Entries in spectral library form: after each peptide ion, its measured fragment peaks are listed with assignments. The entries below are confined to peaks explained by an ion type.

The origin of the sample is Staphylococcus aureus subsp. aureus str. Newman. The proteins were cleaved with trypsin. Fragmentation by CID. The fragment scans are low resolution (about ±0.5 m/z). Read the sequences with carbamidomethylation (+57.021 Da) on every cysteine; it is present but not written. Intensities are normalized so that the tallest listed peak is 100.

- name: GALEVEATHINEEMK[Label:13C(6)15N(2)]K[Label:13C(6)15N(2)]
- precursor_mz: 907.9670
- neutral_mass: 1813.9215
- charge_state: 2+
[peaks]
- 551.43; 11 [y4]
- 722.81; 47 [y12++]
- 753.53; 21 [b8-H2O]
- 754.35; 11 [b8-H2O isotope]
- 771.46; 17 [b8]
- 794.53; 38 [y6]
- 795.42; 9 [y6 isotope]
- 889.61; 100 [y7-H2O]
- 899.11; 30 [precursor-H2O++]
- 1021.69; 38 [b10]
- 1044.63; 52 [y8]
- 1045.62; 12 [y8 isotope]
- 1107.67; 11 [a11]
- 1145.73; 52 [y9]
- 1216.72; 51 [y10]
- 1264.73; 22 [b12]
- 1345.81; 80 [y11]
- 1393.72; 31 [b13]
- 1444.82; 15 [y12]
- 1524.78; 48 [b14]
- 1525.75; 20 [b14 isotope]
- 1660.87; 15 [b15]
Est. probability: 99%

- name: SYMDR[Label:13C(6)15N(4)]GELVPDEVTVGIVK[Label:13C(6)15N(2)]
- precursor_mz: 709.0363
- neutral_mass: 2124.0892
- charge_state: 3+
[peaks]
- 531.42; 17 [b9++]
- 533.00; 100 [y10++]
- 582.60; 5 [y11++]
- 624.50; 8 [y6]
- 625.53; 4 [y6 isotope]
- 723.57; 5 [y7]
- 751.37; 2 [b13++]
- 852.46; 5 [y8]
- 879.96; 3 [b16++]
- 938.12; 3 [y17++]
- 962.59; 12 [b8]
- 963.66; 4 [b8 isotope]
- 967.70; 2 [y9]
- 1061.63; 42 [b9]
- 1062.61; 10 [b9 isotope]
- 1064.73; 39 [y10]
- 1065.74; 13 [y10 isotope]
Est. probability: 99%

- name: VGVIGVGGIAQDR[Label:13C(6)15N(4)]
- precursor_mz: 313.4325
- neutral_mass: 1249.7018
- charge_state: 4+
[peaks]
- 185.12; 11 [y1]
- 256.03; 100 [b3]
- 412.53; 54 [b10++]
Est. probability: 95%

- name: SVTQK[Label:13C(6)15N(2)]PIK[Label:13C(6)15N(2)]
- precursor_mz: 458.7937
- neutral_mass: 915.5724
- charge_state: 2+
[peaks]
- 155.09; 4 [y1]
- 159.08; 24 [a2]
- 187.08; 11 [b2]
- 288.14; 4 [b3]
- 356.81; 11 [y6-H2O++]
- 365.63; 84 [y3 or y6++]
- 398.35; 3 [b4-H2O]
- 415.41; 9 [y7++]
- 449.62; 100 [precursor-H2O++]
- 501.42; 10 [y4]
- 629.54; 12 [y5]
- 712.63; 6 [y6-H2O]
- 730.59; 89 [y6]
- 731.61; 5 [y6 isotope]
- 762.63; 15 [b7]
Est. probability: 99%

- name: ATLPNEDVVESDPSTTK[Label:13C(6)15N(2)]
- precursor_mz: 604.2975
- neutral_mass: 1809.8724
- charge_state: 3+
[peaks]
- 535.01; 14 [b10++]
- 541.11; 88 [y5]
- 542.15; 12 [y5 isotope]
- 578.38; 23 [b11++]
- 656.48; 14 [y6]
- 684.63; 14 [b13++]
- 741.57; 19 [b7]
- 743.56; 39 [y7]
- 763.61; 100 [y14++]
- 819.99; 36 [y15++ or b16-H2O++]
- 823.46; 13 [b8-NH3]
- 840.45; 62 [b8]
- 872.66; 28 [y8]
Est. probability: 99%

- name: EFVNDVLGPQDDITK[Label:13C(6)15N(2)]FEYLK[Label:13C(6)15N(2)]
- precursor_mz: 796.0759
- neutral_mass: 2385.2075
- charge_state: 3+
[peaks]
- 541.42; 4 [b10-H2O++]
- 542.35; 16 [y4-H2O]
- 587.28; 18 [b5-H2O]
- 686.34; 13 [b6-H2O]
- 690.31; 4 [y5-NH3]
- 704.36; 3 [b6]
- 757.05; 12 [y12++]
- 785.63; 100 [y13++]
- 840.57; 4 [b15++]
- 842.15; 70 [y14++]
- 891.48; 10 [y15++]
- 949.22; 15 [y16++]
- 1006.22; 40 [y17++]
- 1055.53; 9 [y18++]
Est. probability: 99%